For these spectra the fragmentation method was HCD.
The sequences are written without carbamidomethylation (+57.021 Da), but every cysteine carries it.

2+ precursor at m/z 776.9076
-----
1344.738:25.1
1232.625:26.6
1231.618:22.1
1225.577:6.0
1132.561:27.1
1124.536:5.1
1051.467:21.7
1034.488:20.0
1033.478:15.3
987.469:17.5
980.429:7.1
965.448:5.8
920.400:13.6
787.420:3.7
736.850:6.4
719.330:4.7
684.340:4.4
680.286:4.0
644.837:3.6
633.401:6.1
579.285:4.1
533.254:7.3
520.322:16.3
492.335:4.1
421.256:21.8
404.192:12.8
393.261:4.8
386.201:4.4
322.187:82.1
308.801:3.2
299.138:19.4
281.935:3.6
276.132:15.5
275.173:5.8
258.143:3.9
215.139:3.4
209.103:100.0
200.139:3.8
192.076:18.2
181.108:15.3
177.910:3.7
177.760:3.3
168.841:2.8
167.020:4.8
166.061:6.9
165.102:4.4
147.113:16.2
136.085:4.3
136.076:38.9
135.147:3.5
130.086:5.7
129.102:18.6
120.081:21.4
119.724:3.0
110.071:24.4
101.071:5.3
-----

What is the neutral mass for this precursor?
The calculation (m/z − 1.00728) × 2 returns 1551.801 Da.

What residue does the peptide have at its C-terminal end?
Lysine, i.e. K.

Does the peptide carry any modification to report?
No modifications to list.

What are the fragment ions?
[(147.11, "y1"), (275.17, "y2"), (533.25, "y4"), (719.33, "y5"), (920.40, "y7"), (1033.48, "y8"), (1132.56, "y9"), (1231.62, "y10"), (1344.74, "y11"), (209.10, "b2"), (322.19, "b3"), (421.26, "b4"), (520.32, "b5"), (633.40, "b6"), (129.10, "y1-H2O"), (130.09, "y1-NH3"), (258.14, "y2-NH3"), (386.20, "y3-H2O"), (181.11, "a2"), (393.26, "a4"), (101.07, "imm(Q)"), (110.07, "imm(H)"), (1232.63, "y10 M+1")]

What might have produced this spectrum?
1) AHLVVINSWEEQK 0.99

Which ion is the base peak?
The ion observed at m/z 209.103 is b2. It represents the first 2 residues (AH), charge 1+.